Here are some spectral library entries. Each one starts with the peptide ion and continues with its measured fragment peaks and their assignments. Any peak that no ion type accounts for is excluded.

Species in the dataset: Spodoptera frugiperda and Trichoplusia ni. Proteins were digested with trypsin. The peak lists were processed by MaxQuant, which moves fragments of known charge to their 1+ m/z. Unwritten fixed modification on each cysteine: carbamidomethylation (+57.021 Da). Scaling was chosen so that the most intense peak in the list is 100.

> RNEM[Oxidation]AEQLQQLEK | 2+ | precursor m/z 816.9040
129.102 46 y1-H2O
130.086 36 y1-NH3
147.113 62 y1
214.155 8 int. QL-CO
225.123 7 int. LE-H2O
242.150 26 int. QL
243.134 7 int. LE
257.124 16 int. QQ
258.145 53 y2-H2O
276.155 43 y2
370.208 13 int. QLQ
372.199 13 a3
389.239 37 y3
400.194 14 b3
500.272 20 y4-NH3
517.298 13 y4
547.228 10 b4
618.266 12 b5
628.330 10 y5-NH3
645.358 9 y5
683.309 30 b6-CH4SO
747.308 42 b6
758.444 7 y6
811.368 36 b7-CH4SO
857.351 6 b7-H2O
875.367 77 b7
924.452 42 b8-CH4SO
960.456 16 a8
971.430 10 b8-NH3
988.452 72 b8
1052.512 52 b9-CH4SO
1088.515 7 a9
1099.485 9 b9-NH3
1116.510 54 b9
1180.570 48 b10-CH4SO
1216.578 8 y10-NH3
1244.568 45 b10
1293.653 19 b11-CH4SO
1329.658 10 a11
1357.654 14 b11
1422.695 23 b12-CH4SO
1486.692 10 b12
1632.798 100 p
Match confidence: 0.99

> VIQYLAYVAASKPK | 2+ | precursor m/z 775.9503
129.102 84 y1-H2O
130.086 18 y1-NH3
136.076 50 imm(Y)
147.113 33 y1
159.076 10 int. AS
171.113 9 int. VA
185.165 100 a2
198.123 10 int. SK-H2O
213.159 46 b2
216.134 31 int. SK
226.154 13 y2-H2O
242.150 29 int. IQ
244.165 55 y2
264.134 25 int. QY-CO
277.154 12 int. YL
292.128 29 int. QY
334.176 23 int. AYV
341.218 89 b3
348.191 24 int. YLA
358.209 9 int. AASK
372.261 17 y3
405.213 49 int. IQY
447.260 11 int. LAYV
459.292 16 y4
504.281 27 b4
530.333 18 y5
601.367 37 y6
700.435 28 y7
863.498 46 y8
934.534 72 y9
1047.622 48 y10
1210.681 45 y11
1320.729 31 y12-H2O
1338.742 16 y12
Match confidence: 0.99

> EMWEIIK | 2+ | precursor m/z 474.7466
129.102 40 y1-H2O
130.086 35 y1-NH3
147.113 63 y1
159.092 100 imm(W)
199.181 12 int. II-CO
215.139 8 int. EI-CO
227.176 5 int. II
233.095 21 a2
242.186 6 y2-H2O
243.080 6 b2-H2O
243.134 12 int. EI
260.197 45 y2
288.135 5 int. WE-CO
316.129 62 int. WE
373.281 22 y3
429.156 16 b3-H2O
429.211 23 int. WEI
447.170 4 b3
484.314 14 y4-H2O
502.324 29 y4
558.200 3 b4-H2O
671.376 21 y5-NH3
688.402 30 y5
Match confidence: 0.98

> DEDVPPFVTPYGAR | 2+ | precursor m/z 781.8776
120.081 5 imm(F)
136.076 2 imm(Y)
167.118 1 int. PP-CO
173.129 1 int. VT-CO
175.119 4 y1
183.113 1 int. VT-H2O
195.113 2 int. PP
201.123 2 int. VT
217.082 8 a2
217.133 6 int. PF-CO
245.077 17 b2
245.128 8 int. PF
342.093 4 b3-H2O
342.180 4 int. PPF
344.197 3 int. PFV
360.104 31 b3
441.250 4 int. VPPF
445.246 2 int. PFVT
542.298 3 int. PPFVT
546.269 2 y5-NH3
563.294 14 y5
664.341 14 y6
763.410 12 y7
910.477 12 y8
989.522 1 y9-H2O
1007.531 36 y9
1086.576 2 y10-H2O
1087.561 3 y10-NH3
1104.584 100 y10
Match confidence: 0.99

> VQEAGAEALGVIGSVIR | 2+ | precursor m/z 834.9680
129.066 6 int. AG
158.092 4 y1-NH3
171.113 5 int. LG
175.119 34 y1
200.139 7 a2
201.087 10 int. EA
211.107 32 b2-NH3
228.134 81 b2
230.113 5 int. QE-CO
240.097 7 int. QE-H2O
242.150 4 int. ALG
258.108 32 int. QE
271.176 7 y2-NH3
288.203 9 y2
311.135 13 int. QEA-H2O
329.145 27 int. QEA
340.149 6 b3-NH3
357.175 37 b3
387.270 4 y3
428.214 9 b4
474.303 5 y4
531.325 30 y5
644.408 35 y6
743.477 14 y7
800.497 100 y8
913.581 54 y9
984.620 70 y10
1095.658 7 y11-H2O
1113.662 62 y11
1184.700 27 y12
1241.720 86 y13
1312.757 60 y14
1423.792 13 y15-H2O
1441.799 66 y15
1551.849 5 y16-H2O
Match confidence: 0.99

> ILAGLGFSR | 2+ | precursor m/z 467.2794
120.081 34 imm(F)
143.118 2 int. GL-CO
157.134 4 int. LA-CO
158.092 3 y1-NH3
171.113 2 int. GL
175.119 12 y1
185.129 4 int. LA
199.181 61 a2
227.175 24 b2
228.135 5 int. GLG
235.107 5 int. FS
242.150 5 int. LAG
245.125 6 y2-NH3
299.172 2 int. AGLG
327.239 3 a4
355.234 2 b4
375.204 1 int. GLGF
392.193 2 y3-NH3
409.217 3 y3
449.216 4 y4-NH3
579.326 5 y5
619.320 2 y6-NH3
636.346 29 y6
689.373 2 y7-H2O
690.361 4 y7-NH3
707.383 100 y7
820.467 22 y8
Match confidence: 0.99